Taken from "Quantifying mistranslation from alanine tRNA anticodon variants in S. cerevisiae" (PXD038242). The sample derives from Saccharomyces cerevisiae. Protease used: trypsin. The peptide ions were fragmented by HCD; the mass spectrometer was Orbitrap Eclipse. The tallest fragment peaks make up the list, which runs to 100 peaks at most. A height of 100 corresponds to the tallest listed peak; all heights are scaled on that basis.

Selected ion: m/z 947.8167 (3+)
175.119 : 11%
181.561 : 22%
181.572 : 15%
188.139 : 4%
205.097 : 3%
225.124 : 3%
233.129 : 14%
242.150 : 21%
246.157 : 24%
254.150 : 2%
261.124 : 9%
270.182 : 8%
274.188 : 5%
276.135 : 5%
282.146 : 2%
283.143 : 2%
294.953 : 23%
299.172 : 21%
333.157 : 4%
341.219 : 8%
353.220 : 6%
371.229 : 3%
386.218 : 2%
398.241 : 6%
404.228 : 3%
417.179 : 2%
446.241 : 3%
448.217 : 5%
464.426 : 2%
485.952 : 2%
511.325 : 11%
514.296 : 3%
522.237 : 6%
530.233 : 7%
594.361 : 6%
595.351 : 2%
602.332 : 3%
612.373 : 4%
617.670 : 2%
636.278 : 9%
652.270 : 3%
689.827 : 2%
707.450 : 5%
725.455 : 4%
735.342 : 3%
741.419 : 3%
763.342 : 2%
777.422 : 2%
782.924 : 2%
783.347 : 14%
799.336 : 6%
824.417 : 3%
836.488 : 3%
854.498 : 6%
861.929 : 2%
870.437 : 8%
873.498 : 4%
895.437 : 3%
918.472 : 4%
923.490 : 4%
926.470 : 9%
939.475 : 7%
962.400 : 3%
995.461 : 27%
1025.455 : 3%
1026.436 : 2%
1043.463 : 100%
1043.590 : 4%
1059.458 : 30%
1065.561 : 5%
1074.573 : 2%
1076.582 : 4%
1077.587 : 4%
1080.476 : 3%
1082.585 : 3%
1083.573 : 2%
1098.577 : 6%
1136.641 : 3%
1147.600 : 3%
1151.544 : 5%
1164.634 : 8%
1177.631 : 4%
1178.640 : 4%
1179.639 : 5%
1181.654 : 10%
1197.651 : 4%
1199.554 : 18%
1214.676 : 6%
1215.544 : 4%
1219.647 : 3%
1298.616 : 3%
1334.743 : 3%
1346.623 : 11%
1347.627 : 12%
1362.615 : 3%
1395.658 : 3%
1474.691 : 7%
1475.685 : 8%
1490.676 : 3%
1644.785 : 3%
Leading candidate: LQVK[Acetyl]TLENNVK[Acetyl]QFGVPYFGM[Oxidation]SDAR
How sure: 0.90
Formula: C127H197N33O39S
Monoisotopic mass: 2840.4167 Da
Precursor mass error: +4.1 ppm
Explained intensity: 36%
Cleavages seen: 18 of 23
Residues the ladder does not order: L1-Q2, G14-V15, G19-M20, S21-D22
Matched peaks: 175.119 y1 | 225.124 b2-NH3 | 242.150 b2 | 246.157 y2 | 254.150 internal GVP | 333.157 internal QFG | 341.219 b3 | 353.220 internal VK[Acetyl]T-H2O | 371.229 internal VK[Acetyl]T | 398.241 internal QVK[Acetyl] | 446.241 internal K[Acetyl]QF | 448.217 y4 | 511.325 b4 | 530.233 y9 2+ | 594.361 b5-H2O | 595.351 b5-NH3 | 612.373 b5 | 652.270 y6 | 707.450 b6-H2O | 725.455 b6 | 735.342 y7-CH4SO | 799.336 y7 | 836.488 b7-H2O | 854.498 b7 | 962.400 y8 | 995.461 y9-CH4SO | 1059.458 y9 | 1065.561 b9-NH3 | 1082.585 b9 | 1151.544 y11-CH4SO | 1164.634 b10-NH3 | 1181.654 b10 | 1215.544 y11 | 1298.616 y12-CH4SO | 1334.743 b11-NH3 | 1362.615 y12 | 1490.676 y13